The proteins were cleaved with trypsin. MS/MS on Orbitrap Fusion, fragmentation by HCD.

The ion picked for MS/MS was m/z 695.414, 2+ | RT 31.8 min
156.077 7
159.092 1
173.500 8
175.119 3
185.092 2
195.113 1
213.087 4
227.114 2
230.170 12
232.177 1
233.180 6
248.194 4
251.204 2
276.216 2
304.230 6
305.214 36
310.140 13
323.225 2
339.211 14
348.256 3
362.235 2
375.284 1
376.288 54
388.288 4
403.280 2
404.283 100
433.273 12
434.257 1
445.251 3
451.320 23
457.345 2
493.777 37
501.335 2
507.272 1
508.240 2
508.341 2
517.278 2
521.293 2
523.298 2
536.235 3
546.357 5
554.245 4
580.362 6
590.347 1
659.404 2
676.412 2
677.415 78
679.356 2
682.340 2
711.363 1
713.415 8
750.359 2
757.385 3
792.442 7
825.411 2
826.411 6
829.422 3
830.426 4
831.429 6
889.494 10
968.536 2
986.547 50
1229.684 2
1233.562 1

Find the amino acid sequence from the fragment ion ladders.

With m/z 695.414 and charge 2+, the precursor has a neutral mass of 1388.813 Da.

y series from the C-terminal end, starting value H2O + H+ (19.018):
y1 451.320: +432.302 = K(+304.21)
y2 580.362: +129.042 = E
y3 677.415: +97.053 = P
y4 792.442: +115.027 = D
y5 889.494: +97.052 = P
y6 986.547: +97.053 = P
Delta mass, final y ion to intact peptide (MH+): 403.27 = V with the terminal +304.21

Beginning at a proton (1.007), read the b ions from the N-terminus:
b1 404.283: +403.276 = V with the terminal +304.21
b2 501.335: +97.052 = P
b4 713.415: +212.080 = possibly D + P (order not shown)
Taking water and the last b ion from MH+ leaves 658.40 = an unread stretch

The matching peptide is (+304.21)-VPPDPEK(+304.21); 1388.816 Da is its calculated mass.

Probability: 98%
Ion assignments:
b1 404.283
y3 677.415
a1 376.288
y6 986.547
y6++ 493.777
intact tag 305.214
y1 451.320
PPD internal 310.140
y5 889.494
b4 713.415
y4 792.442
y2 580.362
PD internal 213.087
PPDPE internal 536.235
y5++ 445.251
y6-H2O 968.536
y3-H2O 659.404
PD-CO internal 185.092
b2 501.335
PP internal 195.113